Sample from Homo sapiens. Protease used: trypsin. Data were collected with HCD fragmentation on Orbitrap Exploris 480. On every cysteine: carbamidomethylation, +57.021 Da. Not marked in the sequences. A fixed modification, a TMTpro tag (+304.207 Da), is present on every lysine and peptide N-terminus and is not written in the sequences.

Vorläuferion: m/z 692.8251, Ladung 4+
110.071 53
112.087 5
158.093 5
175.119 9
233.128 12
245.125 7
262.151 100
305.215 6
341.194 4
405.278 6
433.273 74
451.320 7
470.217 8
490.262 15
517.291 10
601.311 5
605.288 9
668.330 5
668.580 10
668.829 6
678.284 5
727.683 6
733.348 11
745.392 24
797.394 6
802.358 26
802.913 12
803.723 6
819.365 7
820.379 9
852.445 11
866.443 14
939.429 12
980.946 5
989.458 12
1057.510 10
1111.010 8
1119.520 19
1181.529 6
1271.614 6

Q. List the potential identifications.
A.
1. QPYPSRPPFDNQHS(ph)QDLDSR (prob. 0.99)

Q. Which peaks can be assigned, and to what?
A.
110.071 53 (immonium H)
112.087 5 (immonium R-NH3)
158.093 5 (y1-NH3)
175.119 9 (y1)
233.128 12 (?)
245.125 7 (y2-NH3)
262.151 100 (y2)
305.215 6 (tag ion)
341.194 4 (internal PSR)
405.278 6 (a1)
433.273 74 (b1)
451.320 7 (?)
470.217 8 (y8-H3PO4 2+)
490.262 15 (y4)
517.291 10 (b6 2+)
601.311 5 (internal PYPSR)
605.288 9 (y5)
668.330 5 (precursor-H3PO4 4+)
668.580 10 (precursor-H3PO4 4+ iso1)
668.829 6 (precursor-H3PO4 4+ iso2)
678.284 5 (?)
727.683 6 (?)
733.348 11 (y6)
745.392 24 (b10 2+)
797.394 6 (?)
802.358 26 (?)
802.913 12 (?)
803.723 6 (?)
819.365 7 (y14-H3PO4 2+)
820.379 9 (?)
852.445 11 (?)
866.443 14 (b12 2+)
939.429 12 (y8-H3PO4)
980.946 5 (?)
989.458 12 (y17-H3PO4 2+)
1057.510 10 (?)
1111.010 8 (?)
1119.520 19 (y19-H3PO4 2+)
1181.529 6 (y10-H3PO4)
1271.614 6 (?)